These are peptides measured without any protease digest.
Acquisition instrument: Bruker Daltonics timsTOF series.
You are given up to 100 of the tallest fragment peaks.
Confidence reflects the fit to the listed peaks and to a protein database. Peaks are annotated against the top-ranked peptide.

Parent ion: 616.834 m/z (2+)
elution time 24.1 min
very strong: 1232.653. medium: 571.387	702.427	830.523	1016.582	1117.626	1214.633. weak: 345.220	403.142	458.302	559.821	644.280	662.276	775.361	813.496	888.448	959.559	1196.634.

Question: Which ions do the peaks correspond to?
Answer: 345.220: y_3 | 403.142: b_4 | 458.302: y_4 | 571.387: y_5 | 662.276: b_6 | 702.427: y_6 | 775.361: b_7 | 813.496: y_7-NH3 | 830.523: y_7 | 888.448: b_8 | 959.559: y_8 | 1016.582: y_9 | 1117.626: y_10 | 1232.653: p

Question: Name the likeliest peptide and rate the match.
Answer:
- DTGEKMILIGR, 0.99

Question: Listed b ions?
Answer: b4, b6, b7 and b8.